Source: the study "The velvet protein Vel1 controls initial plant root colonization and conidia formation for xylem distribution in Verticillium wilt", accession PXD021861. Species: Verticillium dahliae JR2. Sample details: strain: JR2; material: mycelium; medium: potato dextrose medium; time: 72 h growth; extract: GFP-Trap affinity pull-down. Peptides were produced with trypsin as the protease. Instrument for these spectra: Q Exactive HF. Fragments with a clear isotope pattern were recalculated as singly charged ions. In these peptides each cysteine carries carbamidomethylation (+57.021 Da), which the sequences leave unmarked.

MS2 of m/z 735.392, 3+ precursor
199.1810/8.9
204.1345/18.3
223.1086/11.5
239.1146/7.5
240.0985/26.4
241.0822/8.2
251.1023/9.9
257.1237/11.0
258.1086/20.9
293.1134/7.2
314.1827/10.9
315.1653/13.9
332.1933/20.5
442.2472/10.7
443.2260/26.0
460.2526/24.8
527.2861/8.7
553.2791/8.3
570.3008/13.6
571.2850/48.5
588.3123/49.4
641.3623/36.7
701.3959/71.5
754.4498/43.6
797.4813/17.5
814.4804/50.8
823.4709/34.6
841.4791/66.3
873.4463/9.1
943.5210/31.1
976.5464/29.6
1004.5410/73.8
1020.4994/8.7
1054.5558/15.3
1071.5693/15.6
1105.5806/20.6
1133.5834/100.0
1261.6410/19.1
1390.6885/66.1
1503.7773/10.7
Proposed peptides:
1. LLREEISYEQELIQQQGK | 0.99
Mods: none | Calculated mass: 2203.1485 Da | Intensity explained: 89% | Bond coverage: 12 of 17 | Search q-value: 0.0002 | Order not fixed by the main ion series: L1-E5, G17-K18
Peaks accounted for:
199.18 → a2
204.13 → y2
223.11 → internal SY-CO
240.10 → internal EQ-H2O
251.10 → internal SY
257.12 → internal QQ
258.11 → internal EQ
293.11 → internal YE
314.18 → y3-H2O
315.17 → y3-NH3
332.19 → y3
443.23 → y4-NH3
460.25 → y4
527.29 → y9-H2O++
571.29 → y5-NH3
588.31 → y5
641.36 → b5
701.40 → y6
754.45 → b6
814.48 → y7
823.47 → b7-H2O
841.48 → b7
943.52 → y8
976.55 → a8
1004.54 → b8
1054.56 → y9-NH3
1133.58 → b9
1261.64 → b10
1390.69 → b11
1503.78 → b12